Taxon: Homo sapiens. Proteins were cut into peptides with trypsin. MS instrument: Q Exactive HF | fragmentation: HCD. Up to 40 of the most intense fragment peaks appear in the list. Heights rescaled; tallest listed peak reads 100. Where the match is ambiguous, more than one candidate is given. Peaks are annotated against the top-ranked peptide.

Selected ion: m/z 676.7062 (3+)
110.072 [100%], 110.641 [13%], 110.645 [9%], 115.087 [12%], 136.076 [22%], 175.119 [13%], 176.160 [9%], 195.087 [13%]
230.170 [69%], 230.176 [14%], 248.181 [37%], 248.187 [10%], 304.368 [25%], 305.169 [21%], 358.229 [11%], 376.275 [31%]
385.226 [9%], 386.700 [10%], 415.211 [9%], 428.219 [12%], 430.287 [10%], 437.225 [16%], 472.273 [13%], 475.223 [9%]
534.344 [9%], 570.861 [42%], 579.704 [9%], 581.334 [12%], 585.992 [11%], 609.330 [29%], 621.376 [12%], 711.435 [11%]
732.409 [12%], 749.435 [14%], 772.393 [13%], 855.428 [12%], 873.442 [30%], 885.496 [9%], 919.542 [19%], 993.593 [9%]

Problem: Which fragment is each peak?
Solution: Imm-H = 110.07, whole tag = 230.17, y1 = 376.28, b5 = 873.44, b3 = 609.33, Imm-Y = 136.08, b3^2 = 305.17, y7 = 919.54, b5^2 = 437.23, y5 = 749.44, b2 = 472.27, int HG = 195.09, b4 = 772.39, b5-18 = 855.43, y4 = 621.38, y5-17 = 732.41, a3 = 581.33, b5-18^2 = 428.22, b1 = 358.23, b4^2 = 386.70, y3 = 534.34

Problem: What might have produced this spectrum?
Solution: [TMT6plex]-QNHYTVHGLQSGTK[TMT6plex]
Confidence in the match: 99%
Could also be: none found

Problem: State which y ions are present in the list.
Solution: y1, y3, y4, y5 and y7.